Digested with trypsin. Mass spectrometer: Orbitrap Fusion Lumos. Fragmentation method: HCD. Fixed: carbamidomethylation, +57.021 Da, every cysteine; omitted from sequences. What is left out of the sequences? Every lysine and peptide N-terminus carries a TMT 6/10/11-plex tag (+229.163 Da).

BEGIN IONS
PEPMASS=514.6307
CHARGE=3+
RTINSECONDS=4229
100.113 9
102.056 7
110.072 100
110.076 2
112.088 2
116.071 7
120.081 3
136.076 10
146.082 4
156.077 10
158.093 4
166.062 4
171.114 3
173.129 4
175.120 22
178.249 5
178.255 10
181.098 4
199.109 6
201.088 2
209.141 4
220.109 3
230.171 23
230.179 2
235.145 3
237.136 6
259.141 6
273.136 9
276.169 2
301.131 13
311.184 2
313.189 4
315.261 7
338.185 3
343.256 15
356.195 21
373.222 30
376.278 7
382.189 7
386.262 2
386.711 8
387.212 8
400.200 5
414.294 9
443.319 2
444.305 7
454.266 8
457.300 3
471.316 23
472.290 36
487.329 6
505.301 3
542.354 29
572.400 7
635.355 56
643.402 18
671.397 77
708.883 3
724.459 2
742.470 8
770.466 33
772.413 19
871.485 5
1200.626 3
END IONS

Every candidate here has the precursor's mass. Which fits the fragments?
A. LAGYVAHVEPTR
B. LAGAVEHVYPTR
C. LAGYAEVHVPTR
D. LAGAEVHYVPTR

D, LAGAEVHYVPTR.

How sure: 99%
Marked peaks: 102.06 [imm. E], 110.07 [imm. H], 112.09 [imm. R-NH3], 136.08 [imm. Y], 158.09 [y_1-NH3], 171.11 [int. PT-CO], 175.12 [y_1], 181.10 [int. PT-H2O], 199.11 [int. PT], 201.09 [int. AE], 209.14 [int. VH-CO], 230.17 [intact tag], 237.14 [int. VH], 259.14 [y_2-NH3], 273.14 [int. HY-CO], 276.17 [y_2], 301.13 [int. HY], 315.26 [a_1], 343.26 [b_1], 356.20 [y_3-NH3], 373.22 [y_3], 386.71 [y_6(2+)], 400.20 [int. VHY], 414.29 [b_2], 443.32 [a_3], 454.27 [b_7(2+)], 471.32 [b_3], 472.29 [y_4], 542.35 [b_4], 635.36 [y_5], 643.40 [a_5], 671.40 [b_5], 742.47 [a_6], 770.47 [b_6], 772.41 [y_6], 871.49 [y_7]